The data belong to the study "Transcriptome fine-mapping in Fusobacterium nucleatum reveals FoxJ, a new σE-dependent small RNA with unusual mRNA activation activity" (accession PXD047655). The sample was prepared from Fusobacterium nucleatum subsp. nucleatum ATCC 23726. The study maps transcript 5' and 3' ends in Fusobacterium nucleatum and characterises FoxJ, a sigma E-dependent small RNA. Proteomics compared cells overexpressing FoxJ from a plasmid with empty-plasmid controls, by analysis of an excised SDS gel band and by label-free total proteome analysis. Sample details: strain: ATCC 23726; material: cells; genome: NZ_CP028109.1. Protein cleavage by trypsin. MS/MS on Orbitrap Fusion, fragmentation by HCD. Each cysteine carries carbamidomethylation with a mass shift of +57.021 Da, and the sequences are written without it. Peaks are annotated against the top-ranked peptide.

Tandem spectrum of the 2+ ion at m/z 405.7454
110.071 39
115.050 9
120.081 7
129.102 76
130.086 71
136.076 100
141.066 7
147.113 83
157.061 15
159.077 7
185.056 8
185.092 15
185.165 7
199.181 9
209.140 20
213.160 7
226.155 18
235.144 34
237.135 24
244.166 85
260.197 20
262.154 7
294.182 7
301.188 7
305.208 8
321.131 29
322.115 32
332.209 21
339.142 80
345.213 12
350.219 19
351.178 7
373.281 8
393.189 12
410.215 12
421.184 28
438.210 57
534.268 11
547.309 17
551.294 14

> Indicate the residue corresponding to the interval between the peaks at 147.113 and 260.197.
A difference of 113.084 is observed; it matches leucine or isoleucine (L/I), residue mass 113.084.

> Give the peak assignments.
147.113 -> y1 +K; 260.197 -> y2 +I; 373.281 -> y3 +I; 305.208 -> y5++ +HV; 339.142 -> b3 +SNH; 438.210 -> b4 +V; 551.294 -> b5 +I; 129.102 -> y1-H2O; 130.086 -> y1-NH3; 185.056 -> b2-NH3; 321.131 -> b3-H2O; 322.115 -> b3-NH3; 421.184 -> b4-NH3; 534.268 -> b5-NH3; 410.215 -> a4; 185.165 -> int VI-CO; 209.140 -> int HV-CO; 213.160 -> int VI; 237.135 -> int HV; 350.219 -> int HVI; 351.178 -> int NHV; 110.071 -> H immonium

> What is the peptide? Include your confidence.
SNHVIIK
ID confidence: confident, 99%
Close rivals: none close

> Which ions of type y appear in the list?
y1, y2, y3 and y5.